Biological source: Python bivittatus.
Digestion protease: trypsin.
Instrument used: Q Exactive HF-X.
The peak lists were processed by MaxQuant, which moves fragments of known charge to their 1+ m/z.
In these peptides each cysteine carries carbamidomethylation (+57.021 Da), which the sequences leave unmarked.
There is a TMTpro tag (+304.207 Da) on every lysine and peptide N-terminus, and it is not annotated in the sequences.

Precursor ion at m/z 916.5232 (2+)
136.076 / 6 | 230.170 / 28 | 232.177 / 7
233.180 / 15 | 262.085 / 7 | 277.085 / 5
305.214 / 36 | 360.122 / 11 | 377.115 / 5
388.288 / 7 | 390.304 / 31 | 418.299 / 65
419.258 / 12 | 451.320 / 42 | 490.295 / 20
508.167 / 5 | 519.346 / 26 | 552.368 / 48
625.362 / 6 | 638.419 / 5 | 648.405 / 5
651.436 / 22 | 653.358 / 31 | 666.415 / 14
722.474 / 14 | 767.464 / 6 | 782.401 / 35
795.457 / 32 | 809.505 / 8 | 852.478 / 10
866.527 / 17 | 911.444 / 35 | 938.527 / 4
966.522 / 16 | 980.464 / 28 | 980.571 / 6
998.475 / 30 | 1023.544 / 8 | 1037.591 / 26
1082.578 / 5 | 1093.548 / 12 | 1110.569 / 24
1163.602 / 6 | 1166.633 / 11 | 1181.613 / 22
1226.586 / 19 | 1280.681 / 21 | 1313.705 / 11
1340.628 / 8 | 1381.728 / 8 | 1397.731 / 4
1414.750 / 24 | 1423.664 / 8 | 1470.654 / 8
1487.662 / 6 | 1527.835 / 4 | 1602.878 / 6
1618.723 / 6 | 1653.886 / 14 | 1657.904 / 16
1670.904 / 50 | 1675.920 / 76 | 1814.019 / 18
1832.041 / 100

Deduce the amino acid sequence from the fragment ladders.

Precursor m/z 916.5232, charge 2+, neutral mass 1831.032 Da.

We read the y series from the C-terminus, starting from water plus a proton (19.018):
y1 451.320: +432.302 = K(+304.21)
y2 552.368: +101.048 = T
y3 651.436: +99.068 = V
y4 722.474: +71.038 = A
y5 809.505: +87.031 = S
y6 866.527: +57.022 = G
y7 980.571: +114.044 = N
y8 1037.591: +57.020 = G
y9 1166.633: +129.042 = E
y10 1313.705: +147.072 = F
y11 1414.750: +101.045 = T
What remains between the final y ion and the whole peptide (MH+)? 417.29 = L/I with the terminal +304.21

Beginning at a proton (1.007), read the b ions from the N-terminus:
b1 418.299: +417.292 = L/I with the terminal +304.21
b2 519.346: +101.047 = T
b3 666.415: +147.069 = F
b4 795.457: +129.042 = E
b5 852.478: +57.021 = G
b6 966.522: +114.044 = N
b7 1023.544: +57.022 = G
b8 1110.569: +87.025 = S
b9 1181.613: +71.044 = A
b10 1280.681: +99.068 = V
b11 1381.728: +101.047 = T
Subtract the last b ion from the whole peptide (MH+, less water): 432.30 = K(+304.21)

The spectrum matches ITFEGNGSAVTK, whose calculated mass is 1831.034 Da. The mass differences alone cannot distinguish L from I.

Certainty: very high
Fragment annotation:
y1	451.320
y2	552.368
y3	651.436
y4	722.474
y5	809.505
y6	866.527
y7	980.571
y8	1037.591
y9	1166.633
y10	1313.705
y11	1414.750
b1	418.299
b2	519.346
b3	666.415
b4	795.457
b5	852.478
b6	966.522
b7	1023.544
b8	1110.569
b9	1181.613
b10	1280.681
b11	1381.728
y11-17	1397.731
b3-18	648.405
b8-17	1093.548
b9-18	1163.602
a1	390.304
a3	638.419
a4	767.464
a6	938.527
a8	1082.578
precursor	1832.041
cleaved tag	305.214